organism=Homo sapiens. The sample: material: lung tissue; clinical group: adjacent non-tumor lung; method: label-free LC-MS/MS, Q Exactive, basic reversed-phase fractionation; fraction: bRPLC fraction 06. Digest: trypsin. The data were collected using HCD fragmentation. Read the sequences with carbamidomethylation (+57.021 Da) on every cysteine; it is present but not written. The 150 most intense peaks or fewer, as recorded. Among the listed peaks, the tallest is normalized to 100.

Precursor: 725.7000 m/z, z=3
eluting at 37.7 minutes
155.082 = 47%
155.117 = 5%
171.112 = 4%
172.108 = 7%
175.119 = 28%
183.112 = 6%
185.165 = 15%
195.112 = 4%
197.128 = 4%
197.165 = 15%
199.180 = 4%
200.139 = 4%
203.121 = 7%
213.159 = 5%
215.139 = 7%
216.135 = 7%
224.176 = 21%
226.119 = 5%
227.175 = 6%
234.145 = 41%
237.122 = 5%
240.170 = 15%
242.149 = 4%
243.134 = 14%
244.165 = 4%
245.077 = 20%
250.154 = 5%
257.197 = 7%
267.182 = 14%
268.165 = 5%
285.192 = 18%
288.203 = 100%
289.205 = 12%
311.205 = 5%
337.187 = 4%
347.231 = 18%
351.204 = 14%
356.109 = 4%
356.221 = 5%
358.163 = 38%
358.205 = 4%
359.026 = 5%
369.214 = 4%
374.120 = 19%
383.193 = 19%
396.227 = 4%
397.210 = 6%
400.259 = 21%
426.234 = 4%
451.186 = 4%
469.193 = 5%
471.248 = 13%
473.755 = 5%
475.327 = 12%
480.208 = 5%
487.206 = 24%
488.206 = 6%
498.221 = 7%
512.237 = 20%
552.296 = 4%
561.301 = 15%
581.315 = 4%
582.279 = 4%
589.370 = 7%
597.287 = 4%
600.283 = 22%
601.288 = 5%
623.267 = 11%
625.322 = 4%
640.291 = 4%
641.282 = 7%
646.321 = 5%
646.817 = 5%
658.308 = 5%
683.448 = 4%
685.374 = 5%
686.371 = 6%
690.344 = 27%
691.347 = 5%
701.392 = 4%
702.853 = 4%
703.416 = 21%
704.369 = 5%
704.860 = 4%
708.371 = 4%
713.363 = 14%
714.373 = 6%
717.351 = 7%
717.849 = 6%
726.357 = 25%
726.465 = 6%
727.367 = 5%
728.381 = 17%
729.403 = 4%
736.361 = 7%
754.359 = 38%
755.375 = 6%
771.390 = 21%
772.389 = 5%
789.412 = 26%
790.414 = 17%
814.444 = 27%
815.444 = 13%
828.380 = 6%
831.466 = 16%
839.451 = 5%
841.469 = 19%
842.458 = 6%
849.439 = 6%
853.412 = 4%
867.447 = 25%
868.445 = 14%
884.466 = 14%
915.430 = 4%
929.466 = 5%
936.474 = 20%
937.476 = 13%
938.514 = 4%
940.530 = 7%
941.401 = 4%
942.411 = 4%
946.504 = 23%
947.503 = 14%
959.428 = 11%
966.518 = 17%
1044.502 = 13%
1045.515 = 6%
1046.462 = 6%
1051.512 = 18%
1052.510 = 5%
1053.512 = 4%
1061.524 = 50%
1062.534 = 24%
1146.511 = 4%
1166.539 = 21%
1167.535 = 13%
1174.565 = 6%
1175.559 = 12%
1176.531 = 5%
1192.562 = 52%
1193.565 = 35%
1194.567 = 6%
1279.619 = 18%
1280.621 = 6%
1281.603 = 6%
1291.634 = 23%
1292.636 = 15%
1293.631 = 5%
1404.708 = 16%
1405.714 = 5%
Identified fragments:
mz,ion
234.145,y(2) +SK
347.231,y(3) +L
475.327,y(4) +K
589.370,y(5) +N
703.416,y(6) +N
831.466,y(7) +Q
946.504,y(8) +D
473.755,y(8)^2
1061.524,y(9) +D
1192.562,y(10) +M
1291.634,y(11) +V
646.321,y(11)^2
1404.708,y(12) +L
702.853,y(12)^2
172.108,b(1) +[+43.0058]-K
285.192,b(2) +L
658.308,b(5) +EDE
771.390,b(6) +I
884.466,b(7) +L
216.135,y(2)-H2O
686.371,y(6)-NH3
814.444,y(7)-NH3
929.466,y(8)-NH3
1044.502,y(9)-NH3
1174.565,y(10)-H2O
1175.559,y(10)-NH3
267.182,b(2)-H2O
268.165,b(2)-NH3
396.227,b(3)-H2O
397.210,b(3)-NH3
512.237,b(4)-NH3
640.291,b(5)-H2O
641.282,b(5)-NH3
754.359,b(6)-NH3
867.447,b(7)-NH3
966.518,b(8)-NH3
257.197,a(2)
356.109,int(EDE-H2O)
356.221,int(EIL)
358.163,int(LED)
374.120,int(EDE)
471.248,int(DEIL)
487.206,int(LEDE)
488.206,int(LEDE) isotope
772.389,b(6) isotope
815.444,y(7)-NH3 isotope
868.445,b(7)-NH3 isotope
947.503,y(8) isotope
1045.515,y(9)-NH3 isotope
1062.534,y(9) isotope
1193.565,y(10) isotope
1194.567,y(10) 2nd isotope
1292.636,y(11) isotope
1293.631,y(11) 2nd isotope
1405.714,y(12) isotope
Proposed peptide: [+43.0058]-KLEDEILVMDDQNNKLSK [90%]
Formula: C91H155N25O34S | Share of listed intensity explained: 46% | Source protein: Myosin-11 (MYH11, P35749)